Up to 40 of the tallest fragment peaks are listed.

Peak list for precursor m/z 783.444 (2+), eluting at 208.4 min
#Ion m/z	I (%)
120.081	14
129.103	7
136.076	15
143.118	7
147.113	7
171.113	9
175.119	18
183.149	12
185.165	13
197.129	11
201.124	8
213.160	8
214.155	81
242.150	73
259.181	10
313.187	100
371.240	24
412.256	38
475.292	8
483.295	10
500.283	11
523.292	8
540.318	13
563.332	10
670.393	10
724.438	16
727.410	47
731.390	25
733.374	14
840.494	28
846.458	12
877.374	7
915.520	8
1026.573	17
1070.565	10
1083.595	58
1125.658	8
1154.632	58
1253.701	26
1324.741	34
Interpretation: [Carbamidomethyl]-ALAVAGWLGGLEPVR
Confidence: more likely than not, 70%
Fragment ions:
int AV-CO	143.12
int AV	171.11
y1	175.12
int PV	197.13
a2	214.16
b2	242.15
b3	313.19
y3	371.24
b4	412.26
b5	483.30
y4	500.28
b6	540.32
y6	670.39
y7	727.41
y8	840.49
y9	1026.57
y10	1083.60
y11	1154.63
y12	1253.70
y13	1324.74

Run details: Recorded for this sample: organism: Synechococcus; treatment: cyanophage infection. Protein digestion was performed with trypsin. The measurements used Q Exactive as the mass spectrometer and HCD for fragmentation.